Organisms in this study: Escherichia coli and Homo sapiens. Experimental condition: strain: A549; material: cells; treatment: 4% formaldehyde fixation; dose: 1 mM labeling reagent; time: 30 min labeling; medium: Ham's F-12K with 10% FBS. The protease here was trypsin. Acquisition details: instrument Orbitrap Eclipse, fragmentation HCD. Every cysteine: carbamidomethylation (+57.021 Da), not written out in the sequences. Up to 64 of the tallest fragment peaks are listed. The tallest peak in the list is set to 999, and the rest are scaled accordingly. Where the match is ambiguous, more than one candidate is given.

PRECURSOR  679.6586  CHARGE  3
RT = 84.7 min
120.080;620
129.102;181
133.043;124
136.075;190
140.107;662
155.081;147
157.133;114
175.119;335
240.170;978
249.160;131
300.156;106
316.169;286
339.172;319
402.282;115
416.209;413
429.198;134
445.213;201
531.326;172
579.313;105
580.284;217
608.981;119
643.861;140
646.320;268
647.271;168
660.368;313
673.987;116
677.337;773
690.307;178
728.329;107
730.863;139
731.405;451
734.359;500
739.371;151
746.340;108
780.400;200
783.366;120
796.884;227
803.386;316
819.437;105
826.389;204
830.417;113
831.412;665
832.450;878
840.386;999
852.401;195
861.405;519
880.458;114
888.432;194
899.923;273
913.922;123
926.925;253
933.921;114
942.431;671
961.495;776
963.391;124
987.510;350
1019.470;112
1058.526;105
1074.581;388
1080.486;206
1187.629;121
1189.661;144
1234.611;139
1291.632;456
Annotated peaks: y1 (175.119), y3 (402.282), y4 (531.326), y5 (660.368), y6 (731.405), y7 (832.450), y8 (961.495), y9 (1074.581), y10 (1234.611), y11 (1291.632), y11^2+ (646.320), y13^2+ (739.371), y14^2+ (796.884), y15^2+ (861.405), y16^2+ (926.925), b2 (316.169), b3 (445.213), b5 (647.271), b6 (746.340), b8 (963.391), y13-NH3^2+ (730.863), y15-H2O^2+ (852.401), b6-H2O (728.329), a1 (157.133), p-NH3^3+ (673.987), internal AEEV (429.198), C(cam) immonium (133.043)
Candidate: K[+56.0262]MEDSVGCLETAEEVKR
ID confidence: tentative
Close rivals: [+56.0262]-KMEDSVGCLETAEEVKR, speculative
Same sequence; the site is what is uncertain.
Organism: Homo sapiens